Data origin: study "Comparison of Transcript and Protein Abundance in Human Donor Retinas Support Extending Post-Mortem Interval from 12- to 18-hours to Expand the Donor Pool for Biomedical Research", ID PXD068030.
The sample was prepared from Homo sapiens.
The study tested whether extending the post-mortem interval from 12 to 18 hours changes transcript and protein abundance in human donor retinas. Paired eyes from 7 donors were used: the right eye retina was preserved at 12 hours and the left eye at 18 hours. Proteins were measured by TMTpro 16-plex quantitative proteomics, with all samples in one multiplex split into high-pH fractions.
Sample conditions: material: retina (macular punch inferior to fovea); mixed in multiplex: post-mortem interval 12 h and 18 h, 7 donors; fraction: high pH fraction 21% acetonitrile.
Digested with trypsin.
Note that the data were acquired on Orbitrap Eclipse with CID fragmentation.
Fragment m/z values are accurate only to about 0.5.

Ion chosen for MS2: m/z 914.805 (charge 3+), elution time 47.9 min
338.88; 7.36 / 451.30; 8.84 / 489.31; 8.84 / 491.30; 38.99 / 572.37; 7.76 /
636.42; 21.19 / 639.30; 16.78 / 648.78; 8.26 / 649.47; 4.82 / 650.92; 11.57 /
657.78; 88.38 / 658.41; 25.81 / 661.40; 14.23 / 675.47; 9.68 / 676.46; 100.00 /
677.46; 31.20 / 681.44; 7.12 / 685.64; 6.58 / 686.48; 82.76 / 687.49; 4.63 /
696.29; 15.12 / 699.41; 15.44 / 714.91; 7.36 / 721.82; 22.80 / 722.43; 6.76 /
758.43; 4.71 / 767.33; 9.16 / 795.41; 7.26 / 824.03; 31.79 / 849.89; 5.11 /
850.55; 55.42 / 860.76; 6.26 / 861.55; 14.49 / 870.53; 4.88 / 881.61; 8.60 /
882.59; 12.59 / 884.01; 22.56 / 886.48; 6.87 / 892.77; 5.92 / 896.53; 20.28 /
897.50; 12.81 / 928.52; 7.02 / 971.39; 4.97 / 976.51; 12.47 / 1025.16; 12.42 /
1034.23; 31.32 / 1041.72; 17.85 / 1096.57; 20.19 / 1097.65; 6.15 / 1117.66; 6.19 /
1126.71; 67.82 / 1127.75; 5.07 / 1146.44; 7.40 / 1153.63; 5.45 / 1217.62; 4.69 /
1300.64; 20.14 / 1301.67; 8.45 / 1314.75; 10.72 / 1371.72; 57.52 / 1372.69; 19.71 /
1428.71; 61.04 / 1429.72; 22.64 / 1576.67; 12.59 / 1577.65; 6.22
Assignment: (+304.21)-GEP(+15.99)GPP(+15.99)GPAGFAGPP(+15.99)GADGQPGAK(+304.21) [moderate, 70%]
Measured neutral mass: 2741.393 Da
Assignments:
451.30  y1
676.46  y4
338.88  y4 2+
861.55  y6
976.51  y7
1217.62  y10
1314.75  y11
657.78  y11 2+
721.82  y13 2+
795.41  y14 2+
824.03  y15 2+
1041.72  y20 2+
1126.71  y22 2+
491.30  b2
661.40  b4
758.43  b5
928.52  b7
1096.57  b9
1153.63  b10
1300.64  b11
650.92  b11 2+
1428.71  b13
714.91  b13 2+
884.01  b17 2+
1034.23  b20 2+
1146.44  b23 2+
658.41  y4-H2O
850.55  y16-H2O 2+
1117.66  y22-H2O 2+
1025.16  b20-H2O 2+
686.48  y12 2+ or b12 2+
1371.72  y12 or b12
677.46  y4 iso1
1097.65  b9 iso1
1301.67  b11 iso1
1429.72  b13 iso1